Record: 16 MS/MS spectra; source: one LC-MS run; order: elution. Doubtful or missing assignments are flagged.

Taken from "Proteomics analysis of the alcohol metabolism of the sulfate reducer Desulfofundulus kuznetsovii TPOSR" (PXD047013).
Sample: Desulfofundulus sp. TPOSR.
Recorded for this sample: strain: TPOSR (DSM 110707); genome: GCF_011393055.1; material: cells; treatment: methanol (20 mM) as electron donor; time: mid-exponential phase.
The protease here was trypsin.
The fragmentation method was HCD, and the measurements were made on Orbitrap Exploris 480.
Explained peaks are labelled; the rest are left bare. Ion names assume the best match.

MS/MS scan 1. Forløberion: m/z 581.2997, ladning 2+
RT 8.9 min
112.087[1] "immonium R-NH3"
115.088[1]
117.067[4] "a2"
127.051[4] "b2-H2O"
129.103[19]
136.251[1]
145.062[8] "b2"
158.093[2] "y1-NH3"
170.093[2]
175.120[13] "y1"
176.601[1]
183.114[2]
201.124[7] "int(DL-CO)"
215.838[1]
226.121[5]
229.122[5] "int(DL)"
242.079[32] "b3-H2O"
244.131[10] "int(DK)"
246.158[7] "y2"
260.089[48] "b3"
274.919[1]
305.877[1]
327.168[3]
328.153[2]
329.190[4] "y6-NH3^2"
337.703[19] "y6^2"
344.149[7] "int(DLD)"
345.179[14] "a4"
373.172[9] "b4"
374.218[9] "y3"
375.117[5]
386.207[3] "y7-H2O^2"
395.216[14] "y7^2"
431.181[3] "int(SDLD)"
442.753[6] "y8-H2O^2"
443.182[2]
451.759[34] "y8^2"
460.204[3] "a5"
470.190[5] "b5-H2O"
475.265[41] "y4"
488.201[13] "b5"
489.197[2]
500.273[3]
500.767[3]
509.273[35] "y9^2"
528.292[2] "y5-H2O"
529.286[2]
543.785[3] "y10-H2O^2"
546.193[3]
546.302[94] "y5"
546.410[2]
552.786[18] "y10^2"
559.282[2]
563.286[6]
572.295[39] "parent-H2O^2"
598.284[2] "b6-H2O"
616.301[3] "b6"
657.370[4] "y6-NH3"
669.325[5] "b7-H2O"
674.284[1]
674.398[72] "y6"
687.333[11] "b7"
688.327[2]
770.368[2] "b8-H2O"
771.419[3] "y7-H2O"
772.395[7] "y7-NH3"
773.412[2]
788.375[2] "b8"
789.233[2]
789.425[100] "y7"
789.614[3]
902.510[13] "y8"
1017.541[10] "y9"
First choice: GSDLDKATQAR
Confidence in the match: 99%
Also possible: n/a
Modifications: none; Calculated monoisotopic mass: 1160.5786 Da

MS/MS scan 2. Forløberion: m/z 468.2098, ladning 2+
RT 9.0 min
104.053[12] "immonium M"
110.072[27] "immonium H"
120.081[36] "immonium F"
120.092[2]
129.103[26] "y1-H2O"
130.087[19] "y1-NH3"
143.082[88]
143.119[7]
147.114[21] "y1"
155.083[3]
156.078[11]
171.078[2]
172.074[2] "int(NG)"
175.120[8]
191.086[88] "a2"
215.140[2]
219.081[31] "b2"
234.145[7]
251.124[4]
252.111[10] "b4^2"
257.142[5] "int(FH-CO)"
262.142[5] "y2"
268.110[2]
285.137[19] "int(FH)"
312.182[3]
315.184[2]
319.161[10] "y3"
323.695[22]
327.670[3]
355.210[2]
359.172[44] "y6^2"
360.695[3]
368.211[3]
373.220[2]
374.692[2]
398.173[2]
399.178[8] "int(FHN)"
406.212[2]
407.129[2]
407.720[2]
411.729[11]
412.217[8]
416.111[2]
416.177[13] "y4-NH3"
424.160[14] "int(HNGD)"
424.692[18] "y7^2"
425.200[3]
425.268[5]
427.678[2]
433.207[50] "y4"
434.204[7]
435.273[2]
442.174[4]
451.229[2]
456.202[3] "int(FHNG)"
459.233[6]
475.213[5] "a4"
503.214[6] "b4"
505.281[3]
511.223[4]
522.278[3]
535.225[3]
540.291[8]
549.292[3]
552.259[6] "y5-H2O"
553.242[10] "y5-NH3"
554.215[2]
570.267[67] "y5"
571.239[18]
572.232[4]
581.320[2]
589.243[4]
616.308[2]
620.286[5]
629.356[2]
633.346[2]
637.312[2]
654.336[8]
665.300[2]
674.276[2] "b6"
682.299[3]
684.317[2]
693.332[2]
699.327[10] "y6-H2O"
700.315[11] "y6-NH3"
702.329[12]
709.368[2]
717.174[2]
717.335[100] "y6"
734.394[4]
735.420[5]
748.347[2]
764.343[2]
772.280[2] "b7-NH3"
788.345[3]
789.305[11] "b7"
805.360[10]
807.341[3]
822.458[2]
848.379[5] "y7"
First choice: SMFHNGDK
Confidence in the match: 99%
Also possible: n/a
Modifications: none; Calculated monoisotopic mass: 934.3967 Da

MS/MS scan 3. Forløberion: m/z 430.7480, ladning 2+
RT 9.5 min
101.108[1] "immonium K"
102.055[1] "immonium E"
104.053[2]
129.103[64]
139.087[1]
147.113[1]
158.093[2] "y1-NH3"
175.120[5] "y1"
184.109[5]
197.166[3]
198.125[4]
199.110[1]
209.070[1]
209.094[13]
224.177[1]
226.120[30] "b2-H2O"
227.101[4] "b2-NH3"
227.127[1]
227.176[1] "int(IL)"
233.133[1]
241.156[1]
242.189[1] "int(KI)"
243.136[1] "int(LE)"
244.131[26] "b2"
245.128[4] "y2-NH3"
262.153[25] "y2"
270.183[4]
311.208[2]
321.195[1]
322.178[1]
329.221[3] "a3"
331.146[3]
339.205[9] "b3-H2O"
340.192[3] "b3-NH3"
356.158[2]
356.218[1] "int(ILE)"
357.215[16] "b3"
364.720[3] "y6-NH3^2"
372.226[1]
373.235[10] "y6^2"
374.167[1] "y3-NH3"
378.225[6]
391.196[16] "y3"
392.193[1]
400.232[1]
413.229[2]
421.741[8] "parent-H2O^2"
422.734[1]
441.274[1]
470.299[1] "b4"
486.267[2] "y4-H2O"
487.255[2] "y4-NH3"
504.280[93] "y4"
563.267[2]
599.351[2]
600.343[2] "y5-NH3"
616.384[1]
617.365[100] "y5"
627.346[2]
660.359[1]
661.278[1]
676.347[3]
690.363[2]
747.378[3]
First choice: DKILESR
Confidence in the match: 99%
Also possible: n/a
Modifications: none; Calculated monoisotopic mass: 859.4763 Da

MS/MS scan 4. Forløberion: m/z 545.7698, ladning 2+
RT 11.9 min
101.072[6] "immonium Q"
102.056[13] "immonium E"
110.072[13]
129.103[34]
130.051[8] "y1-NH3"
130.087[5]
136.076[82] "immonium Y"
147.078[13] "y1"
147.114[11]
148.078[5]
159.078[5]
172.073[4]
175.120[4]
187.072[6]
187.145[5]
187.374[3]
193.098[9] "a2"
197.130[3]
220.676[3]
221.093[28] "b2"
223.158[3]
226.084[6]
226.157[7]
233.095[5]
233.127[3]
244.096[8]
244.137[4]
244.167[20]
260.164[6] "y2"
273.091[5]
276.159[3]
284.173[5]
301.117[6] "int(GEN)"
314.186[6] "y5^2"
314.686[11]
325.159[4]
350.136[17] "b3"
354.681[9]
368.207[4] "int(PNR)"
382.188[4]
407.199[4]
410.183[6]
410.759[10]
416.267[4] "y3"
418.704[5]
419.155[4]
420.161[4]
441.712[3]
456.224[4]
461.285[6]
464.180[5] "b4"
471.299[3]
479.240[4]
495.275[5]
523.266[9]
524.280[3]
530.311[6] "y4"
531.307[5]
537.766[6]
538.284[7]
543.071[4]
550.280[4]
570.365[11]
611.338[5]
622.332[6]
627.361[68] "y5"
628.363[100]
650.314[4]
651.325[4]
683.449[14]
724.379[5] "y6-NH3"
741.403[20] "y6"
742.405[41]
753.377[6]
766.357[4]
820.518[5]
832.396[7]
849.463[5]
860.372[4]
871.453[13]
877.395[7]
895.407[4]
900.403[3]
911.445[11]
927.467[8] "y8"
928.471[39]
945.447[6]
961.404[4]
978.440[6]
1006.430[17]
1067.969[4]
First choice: YGENPNRLQ
Confidence in the match: 99%
Also possible: n/a
Modifications: none; Calculated monoisotopic mass: 1089.5203 Da

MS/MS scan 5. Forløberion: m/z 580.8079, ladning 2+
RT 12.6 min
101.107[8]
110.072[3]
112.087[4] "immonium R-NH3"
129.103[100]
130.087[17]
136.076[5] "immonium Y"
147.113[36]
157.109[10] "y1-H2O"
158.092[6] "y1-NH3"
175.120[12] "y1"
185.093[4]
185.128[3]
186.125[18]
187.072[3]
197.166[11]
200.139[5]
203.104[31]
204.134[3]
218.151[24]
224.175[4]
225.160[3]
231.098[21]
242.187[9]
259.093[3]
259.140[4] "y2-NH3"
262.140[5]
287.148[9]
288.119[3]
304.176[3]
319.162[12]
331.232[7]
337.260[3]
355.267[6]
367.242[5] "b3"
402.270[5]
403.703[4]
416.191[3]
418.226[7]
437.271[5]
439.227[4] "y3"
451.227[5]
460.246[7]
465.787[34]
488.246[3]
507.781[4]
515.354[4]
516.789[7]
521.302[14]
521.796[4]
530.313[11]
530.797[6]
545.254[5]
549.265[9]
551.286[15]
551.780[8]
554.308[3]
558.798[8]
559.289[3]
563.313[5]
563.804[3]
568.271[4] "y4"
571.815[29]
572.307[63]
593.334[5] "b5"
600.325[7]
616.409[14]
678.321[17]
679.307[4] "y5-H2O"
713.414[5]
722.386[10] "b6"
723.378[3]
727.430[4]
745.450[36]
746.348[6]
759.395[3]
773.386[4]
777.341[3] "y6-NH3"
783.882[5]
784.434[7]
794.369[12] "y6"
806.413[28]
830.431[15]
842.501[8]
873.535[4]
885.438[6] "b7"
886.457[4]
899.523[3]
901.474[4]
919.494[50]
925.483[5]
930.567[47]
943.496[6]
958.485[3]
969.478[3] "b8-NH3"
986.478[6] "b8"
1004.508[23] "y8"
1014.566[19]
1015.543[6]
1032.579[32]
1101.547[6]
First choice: RPIPEEYTR
Confidence in the match: 80%
Also possible: another sequence or form 20%

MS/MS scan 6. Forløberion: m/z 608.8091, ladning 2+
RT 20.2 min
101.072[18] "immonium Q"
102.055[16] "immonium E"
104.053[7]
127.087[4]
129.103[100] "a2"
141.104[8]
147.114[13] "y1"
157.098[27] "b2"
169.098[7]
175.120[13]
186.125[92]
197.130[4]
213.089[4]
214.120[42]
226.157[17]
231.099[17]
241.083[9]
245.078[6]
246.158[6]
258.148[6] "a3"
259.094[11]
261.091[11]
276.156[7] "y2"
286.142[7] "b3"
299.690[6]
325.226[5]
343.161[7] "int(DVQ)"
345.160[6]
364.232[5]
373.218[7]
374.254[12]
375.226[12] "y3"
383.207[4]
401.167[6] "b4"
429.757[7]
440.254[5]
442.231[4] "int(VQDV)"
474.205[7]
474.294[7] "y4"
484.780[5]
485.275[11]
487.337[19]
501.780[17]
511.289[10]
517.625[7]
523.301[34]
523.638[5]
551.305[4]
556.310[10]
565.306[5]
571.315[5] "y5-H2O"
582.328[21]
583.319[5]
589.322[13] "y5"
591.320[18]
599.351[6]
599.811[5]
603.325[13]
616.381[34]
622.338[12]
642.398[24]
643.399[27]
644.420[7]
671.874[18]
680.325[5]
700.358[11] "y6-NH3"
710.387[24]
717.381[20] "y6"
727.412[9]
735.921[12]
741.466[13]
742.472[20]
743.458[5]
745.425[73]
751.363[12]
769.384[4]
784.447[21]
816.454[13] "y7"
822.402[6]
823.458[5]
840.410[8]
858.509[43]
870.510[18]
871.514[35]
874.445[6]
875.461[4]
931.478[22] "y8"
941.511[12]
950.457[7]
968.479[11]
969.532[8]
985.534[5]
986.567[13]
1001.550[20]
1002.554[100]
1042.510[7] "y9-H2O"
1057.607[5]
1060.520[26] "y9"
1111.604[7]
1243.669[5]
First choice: GVEDVQDVVEK
Confidence in the match: 99%
Also possible: n/a
Modifications: none; Calculated monoisotopic mass: 1215.5983 Da

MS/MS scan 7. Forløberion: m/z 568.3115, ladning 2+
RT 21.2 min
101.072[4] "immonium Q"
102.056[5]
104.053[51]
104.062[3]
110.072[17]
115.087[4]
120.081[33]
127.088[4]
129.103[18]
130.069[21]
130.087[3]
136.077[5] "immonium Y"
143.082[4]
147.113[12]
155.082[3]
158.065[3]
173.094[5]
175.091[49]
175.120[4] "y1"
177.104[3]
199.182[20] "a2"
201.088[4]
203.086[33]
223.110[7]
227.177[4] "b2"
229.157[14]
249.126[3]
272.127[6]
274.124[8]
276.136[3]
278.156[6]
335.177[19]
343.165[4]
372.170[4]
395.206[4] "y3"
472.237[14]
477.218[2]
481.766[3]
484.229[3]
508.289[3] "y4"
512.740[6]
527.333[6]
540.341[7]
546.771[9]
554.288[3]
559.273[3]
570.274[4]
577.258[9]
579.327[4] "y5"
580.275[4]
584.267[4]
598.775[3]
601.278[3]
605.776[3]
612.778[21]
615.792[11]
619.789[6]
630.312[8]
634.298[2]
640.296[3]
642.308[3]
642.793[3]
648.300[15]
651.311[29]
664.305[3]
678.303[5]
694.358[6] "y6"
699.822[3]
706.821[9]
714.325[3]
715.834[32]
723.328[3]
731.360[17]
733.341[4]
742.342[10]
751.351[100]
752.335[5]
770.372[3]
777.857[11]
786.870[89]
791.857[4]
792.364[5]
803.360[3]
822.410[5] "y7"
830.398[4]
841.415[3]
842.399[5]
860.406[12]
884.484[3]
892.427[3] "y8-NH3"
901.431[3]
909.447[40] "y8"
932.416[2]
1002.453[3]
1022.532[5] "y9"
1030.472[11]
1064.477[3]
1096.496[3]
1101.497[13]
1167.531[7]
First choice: IISQDALGYR
Confidence in the match: 90%
Also possible: n/a
Modifications: none; Calculated monoisotopic mass: 1134.6033 Da

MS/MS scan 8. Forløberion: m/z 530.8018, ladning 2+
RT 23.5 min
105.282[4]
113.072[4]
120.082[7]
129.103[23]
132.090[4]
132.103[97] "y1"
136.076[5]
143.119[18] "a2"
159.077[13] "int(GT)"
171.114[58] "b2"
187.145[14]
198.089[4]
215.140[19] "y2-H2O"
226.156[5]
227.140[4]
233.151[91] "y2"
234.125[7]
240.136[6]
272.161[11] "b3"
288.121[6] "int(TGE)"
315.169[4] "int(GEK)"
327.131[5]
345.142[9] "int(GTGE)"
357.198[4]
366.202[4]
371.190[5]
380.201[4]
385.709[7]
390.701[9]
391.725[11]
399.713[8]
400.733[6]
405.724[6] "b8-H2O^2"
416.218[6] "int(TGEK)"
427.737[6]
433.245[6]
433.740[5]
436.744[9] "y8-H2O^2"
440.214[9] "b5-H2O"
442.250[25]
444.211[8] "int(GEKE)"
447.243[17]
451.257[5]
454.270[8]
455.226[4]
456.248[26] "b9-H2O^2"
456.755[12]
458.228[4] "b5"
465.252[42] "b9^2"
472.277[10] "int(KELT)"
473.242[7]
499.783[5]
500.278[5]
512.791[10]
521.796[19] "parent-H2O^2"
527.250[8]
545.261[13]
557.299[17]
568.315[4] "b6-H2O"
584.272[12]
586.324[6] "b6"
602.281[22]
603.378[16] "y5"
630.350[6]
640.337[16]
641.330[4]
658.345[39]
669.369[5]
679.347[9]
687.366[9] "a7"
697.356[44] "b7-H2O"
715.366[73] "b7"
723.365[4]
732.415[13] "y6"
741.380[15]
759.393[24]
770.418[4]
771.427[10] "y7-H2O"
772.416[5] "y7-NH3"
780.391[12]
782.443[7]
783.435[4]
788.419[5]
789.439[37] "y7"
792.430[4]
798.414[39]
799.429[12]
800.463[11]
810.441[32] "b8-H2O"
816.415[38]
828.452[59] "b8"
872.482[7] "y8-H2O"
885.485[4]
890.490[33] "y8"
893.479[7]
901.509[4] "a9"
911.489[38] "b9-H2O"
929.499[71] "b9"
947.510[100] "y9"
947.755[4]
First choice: IGTGEKELTL
Confidence in the match: 99%
Also possible: n/a
Modifications: none; Calculated monoisotopic mass: 1059.5812 Da

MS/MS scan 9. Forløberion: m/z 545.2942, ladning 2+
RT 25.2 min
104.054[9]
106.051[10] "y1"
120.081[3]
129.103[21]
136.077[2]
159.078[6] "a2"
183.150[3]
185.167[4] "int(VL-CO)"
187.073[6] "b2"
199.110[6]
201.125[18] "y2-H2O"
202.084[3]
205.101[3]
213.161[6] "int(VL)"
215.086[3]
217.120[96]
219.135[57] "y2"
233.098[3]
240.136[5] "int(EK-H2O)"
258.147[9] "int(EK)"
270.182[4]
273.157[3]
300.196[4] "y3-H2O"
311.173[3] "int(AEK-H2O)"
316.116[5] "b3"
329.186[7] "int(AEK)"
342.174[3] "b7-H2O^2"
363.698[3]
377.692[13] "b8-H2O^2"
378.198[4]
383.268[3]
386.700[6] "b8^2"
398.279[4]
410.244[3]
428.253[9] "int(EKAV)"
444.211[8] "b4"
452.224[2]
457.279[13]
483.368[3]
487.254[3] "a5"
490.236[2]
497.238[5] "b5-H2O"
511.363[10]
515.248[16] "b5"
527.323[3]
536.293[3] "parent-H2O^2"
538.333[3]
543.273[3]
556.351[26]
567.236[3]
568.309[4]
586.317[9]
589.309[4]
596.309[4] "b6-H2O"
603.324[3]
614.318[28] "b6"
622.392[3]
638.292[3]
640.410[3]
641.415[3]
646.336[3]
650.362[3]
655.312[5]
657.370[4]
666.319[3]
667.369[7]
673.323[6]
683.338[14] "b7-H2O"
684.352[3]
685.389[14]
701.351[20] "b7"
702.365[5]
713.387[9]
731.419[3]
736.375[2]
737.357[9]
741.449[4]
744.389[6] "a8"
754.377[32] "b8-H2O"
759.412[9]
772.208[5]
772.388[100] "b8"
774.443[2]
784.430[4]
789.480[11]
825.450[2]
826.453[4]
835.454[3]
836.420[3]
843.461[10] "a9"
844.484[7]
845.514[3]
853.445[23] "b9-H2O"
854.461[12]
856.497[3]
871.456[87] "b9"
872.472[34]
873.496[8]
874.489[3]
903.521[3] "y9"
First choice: DAEKAVSAVLS
Confidence in the match: 99%
Also possible: n/a
Modifications: none; Calculated monoisotopic mass: 1088.5714 Da

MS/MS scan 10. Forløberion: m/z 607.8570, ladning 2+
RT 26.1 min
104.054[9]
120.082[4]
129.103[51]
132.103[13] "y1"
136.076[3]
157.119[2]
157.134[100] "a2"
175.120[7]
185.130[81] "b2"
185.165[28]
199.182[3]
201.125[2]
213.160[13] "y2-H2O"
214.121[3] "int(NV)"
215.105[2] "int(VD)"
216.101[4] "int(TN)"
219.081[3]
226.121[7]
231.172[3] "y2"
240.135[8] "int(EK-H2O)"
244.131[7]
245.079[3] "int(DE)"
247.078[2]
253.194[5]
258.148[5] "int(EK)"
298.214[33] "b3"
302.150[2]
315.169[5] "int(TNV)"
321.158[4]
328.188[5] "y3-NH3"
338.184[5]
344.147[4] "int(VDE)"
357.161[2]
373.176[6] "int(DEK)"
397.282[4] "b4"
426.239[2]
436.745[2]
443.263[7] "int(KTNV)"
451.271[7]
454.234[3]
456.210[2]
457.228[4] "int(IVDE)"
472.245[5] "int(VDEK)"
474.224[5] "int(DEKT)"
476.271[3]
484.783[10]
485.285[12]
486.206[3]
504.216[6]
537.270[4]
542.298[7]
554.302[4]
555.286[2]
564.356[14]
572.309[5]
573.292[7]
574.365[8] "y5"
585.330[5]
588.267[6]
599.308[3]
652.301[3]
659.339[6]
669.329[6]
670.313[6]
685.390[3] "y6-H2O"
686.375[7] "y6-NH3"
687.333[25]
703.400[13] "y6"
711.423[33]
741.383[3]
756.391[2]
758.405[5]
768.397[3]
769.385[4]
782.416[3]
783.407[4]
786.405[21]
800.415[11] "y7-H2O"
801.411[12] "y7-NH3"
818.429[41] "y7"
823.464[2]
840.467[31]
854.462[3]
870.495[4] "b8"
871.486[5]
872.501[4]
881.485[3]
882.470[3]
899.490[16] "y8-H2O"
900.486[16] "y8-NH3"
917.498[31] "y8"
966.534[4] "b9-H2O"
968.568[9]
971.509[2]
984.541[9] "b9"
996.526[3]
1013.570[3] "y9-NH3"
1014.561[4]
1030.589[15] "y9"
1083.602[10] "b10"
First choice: AIIVDEKTNVL
Confidence in the match: 99%
Also possible: n/a
Modifications: none; Calculated monoisotopic mass: 1213.6918 Da

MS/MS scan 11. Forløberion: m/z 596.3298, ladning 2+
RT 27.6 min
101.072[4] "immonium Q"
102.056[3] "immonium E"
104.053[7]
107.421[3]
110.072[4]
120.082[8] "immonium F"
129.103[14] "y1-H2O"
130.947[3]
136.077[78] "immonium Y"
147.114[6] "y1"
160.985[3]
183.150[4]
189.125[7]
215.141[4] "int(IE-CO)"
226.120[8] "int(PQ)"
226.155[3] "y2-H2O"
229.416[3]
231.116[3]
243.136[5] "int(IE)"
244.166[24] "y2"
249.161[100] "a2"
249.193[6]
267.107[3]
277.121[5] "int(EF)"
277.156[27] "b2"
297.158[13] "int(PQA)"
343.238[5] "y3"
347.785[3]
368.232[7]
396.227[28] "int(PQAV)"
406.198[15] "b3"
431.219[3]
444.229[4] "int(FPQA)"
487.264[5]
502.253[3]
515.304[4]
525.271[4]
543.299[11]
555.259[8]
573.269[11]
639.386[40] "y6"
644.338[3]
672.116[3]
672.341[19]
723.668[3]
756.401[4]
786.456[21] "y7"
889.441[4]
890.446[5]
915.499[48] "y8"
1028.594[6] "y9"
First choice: YIEFPQAVPK
Confidence in the match: 99%
Also possible: n/a
Modifications: none; Calculated monoisotopic mass: 1190.6336 Da

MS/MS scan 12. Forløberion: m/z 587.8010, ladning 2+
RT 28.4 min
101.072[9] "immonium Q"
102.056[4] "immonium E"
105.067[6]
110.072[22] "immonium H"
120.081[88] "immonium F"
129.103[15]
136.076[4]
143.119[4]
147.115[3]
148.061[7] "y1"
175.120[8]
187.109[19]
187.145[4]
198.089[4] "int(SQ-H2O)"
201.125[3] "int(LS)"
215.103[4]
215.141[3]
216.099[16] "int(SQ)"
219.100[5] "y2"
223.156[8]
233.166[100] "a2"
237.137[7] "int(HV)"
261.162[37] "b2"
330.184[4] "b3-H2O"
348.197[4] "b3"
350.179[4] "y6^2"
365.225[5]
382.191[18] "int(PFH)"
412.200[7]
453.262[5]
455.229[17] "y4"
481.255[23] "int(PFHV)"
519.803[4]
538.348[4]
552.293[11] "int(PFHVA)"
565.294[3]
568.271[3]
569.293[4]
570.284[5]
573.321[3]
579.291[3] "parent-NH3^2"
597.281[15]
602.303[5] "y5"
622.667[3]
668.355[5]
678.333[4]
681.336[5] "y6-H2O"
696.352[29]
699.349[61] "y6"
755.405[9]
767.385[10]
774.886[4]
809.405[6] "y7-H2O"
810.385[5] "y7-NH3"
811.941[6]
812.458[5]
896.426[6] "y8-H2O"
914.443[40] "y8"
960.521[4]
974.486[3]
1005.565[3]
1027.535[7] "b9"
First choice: FLSQPFHVAE
Confidence in the match: 99%
Also possible: n/a
Modifications: none; Calculated monoisotopic mass: 1173.5819 Da

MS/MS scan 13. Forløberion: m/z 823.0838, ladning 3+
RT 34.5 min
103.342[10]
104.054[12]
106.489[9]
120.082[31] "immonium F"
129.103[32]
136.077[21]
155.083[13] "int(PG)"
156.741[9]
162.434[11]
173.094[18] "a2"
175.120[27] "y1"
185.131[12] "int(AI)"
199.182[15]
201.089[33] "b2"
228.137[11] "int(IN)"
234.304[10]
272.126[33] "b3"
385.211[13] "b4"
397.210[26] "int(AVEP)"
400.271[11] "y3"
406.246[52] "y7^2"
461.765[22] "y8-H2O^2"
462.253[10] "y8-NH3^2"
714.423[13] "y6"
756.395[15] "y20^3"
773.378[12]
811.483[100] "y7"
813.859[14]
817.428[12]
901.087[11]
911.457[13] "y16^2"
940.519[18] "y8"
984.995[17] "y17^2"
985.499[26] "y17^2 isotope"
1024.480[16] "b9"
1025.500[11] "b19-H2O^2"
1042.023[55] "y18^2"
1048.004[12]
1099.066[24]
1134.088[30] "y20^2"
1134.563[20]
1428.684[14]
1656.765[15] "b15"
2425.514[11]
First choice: AEAINFDQIFEGAVEPGKEPKR and a sodium ion in place of a proton (+21.982 Da), position not fixed by the fragments
Confidence in the match: 90%
Also possible: n/a

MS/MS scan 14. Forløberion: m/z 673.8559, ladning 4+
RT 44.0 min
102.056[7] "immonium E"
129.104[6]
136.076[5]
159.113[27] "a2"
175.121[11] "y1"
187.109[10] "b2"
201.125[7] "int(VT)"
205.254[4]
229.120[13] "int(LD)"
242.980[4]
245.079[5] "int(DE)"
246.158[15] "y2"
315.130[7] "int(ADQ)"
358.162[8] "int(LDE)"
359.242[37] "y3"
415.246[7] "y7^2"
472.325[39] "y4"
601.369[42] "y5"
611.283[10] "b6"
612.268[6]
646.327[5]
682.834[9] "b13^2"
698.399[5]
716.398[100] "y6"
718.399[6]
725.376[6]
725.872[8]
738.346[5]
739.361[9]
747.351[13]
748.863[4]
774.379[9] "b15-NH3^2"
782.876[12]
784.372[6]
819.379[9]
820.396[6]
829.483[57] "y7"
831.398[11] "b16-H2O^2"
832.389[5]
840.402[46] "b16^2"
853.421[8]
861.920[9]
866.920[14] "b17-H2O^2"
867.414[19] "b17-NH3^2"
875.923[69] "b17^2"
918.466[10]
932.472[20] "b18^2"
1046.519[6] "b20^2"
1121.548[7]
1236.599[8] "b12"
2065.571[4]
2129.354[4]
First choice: SVTEGHPDKVADQISDAILDEIIAR
Confidence in the match: 99%
Also possible: n/a
Modifications: none; Calculated monoisotopic mass: 2691.3715 Da

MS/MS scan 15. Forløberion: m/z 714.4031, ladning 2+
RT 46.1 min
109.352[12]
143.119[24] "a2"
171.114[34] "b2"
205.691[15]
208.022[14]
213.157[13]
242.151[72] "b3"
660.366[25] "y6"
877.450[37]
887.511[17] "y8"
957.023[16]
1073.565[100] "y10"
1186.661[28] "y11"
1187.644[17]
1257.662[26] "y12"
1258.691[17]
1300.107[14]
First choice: AVALGENIEGLSVR
Confidence in the match: 90%
Also possible: n/a
Modifications: none; Calculated monoisotopic mass: 1426.7780 Da

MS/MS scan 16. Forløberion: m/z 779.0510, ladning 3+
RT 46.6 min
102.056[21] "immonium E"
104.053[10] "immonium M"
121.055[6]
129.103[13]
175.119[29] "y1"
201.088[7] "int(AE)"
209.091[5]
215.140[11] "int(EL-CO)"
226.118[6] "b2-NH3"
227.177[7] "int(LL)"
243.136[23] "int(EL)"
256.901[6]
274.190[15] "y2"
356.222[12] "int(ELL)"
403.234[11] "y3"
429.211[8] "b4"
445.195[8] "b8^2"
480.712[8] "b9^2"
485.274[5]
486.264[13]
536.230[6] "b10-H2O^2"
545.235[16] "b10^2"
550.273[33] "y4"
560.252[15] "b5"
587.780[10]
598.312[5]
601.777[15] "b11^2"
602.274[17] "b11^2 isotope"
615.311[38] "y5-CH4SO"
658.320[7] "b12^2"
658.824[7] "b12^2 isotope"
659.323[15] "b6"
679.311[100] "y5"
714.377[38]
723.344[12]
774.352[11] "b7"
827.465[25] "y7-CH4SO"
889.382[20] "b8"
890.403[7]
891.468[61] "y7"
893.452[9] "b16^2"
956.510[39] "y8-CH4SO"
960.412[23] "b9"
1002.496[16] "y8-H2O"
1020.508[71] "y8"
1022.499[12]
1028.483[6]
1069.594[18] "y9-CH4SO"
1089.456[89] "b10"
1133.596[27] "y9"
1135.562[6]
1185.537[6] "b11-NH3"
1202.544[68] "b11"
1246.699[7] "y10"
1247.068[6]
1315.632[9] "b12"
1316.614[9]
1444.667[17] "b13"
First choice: NKADMVDDAELLELVEM(ox)EVR
Confidence in the match: 99%
Also possible: n/a
Modifications: oxidation on M17; Calculated monoisotopic mass: 2334.1083 Da